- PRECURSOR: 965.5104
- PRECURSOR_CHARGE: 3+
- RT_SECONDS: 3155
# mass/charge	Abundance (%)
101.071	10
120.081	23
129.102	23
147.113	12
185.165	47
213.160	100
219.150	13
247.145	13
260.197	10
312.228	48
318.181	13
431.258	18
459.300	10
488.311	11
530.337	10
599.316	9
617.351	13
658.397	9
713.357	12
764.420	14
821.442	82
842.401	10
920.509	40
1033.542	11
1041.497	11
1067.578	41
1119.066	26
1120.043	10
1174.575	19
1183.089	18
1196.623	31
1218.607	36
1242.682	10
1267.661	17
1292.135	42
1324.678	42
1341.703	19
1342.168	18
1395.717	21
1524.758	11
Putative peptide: VLVFAQGDAAKAAQEAGAEFVGFEDLIK
Match confidence: good
Mods: none; Chemical formula: C132H204N32O41; Calculated mass: 2893.4862 Da; Explained intensity: 87%; Cleavages seen: 19 of 27; Order not shown by the fragments: V1-L2, G7-A13, D25-L26
Labelled peaks: 213.160 = b2, 821.442 = y7, 312.228 = b3, 185.165 = a2, 1324.678 = y12, 1292.135 = y25^2, 1067.578 = y9, 920.509 = y8, 1218.607 = y24^2, 1196.623 = y10, 1119.066 = y22^2, 129.102 = y1-H2O, 120.081 = Imm-F, 1395.717 = y13, 1174.575 = y23-NH3^2, 1183.089 = y23^2, 1267.661 = y11, 764.420 = y6, 318.181 = int(VFA), 219.150 = int(VF-CO), 247.145 = int(VF), 617.351 = y5, 147.113 = y1, 488.311 = y4, 1524.758 = y14, 260.197 = y2, 101.071 = Imm-Q, 530.337 = b5, 1242.682 = b13, 459.300 = b4, 658.397 = b6

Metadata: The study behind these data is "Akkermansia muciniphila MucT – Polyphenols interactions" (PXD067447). The material is from Akkermansia muciniphila ATCC BAA-835. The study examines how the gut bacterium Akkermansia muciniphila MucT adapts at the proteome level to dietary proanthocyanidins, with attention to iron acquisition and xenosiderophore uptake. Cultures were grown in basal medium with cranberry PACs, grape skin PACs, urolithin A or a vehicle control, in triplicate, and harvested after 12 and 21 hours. Experimental condition: strain: MucT (ATCC BAA-835); material: cells; medium: basal medium; treatment: vehicle control; time: 12 h. The digesting enzyme was trypsin. Mass spectrometer: Orbitrap Exploris 480. Fragmentation method: HCD.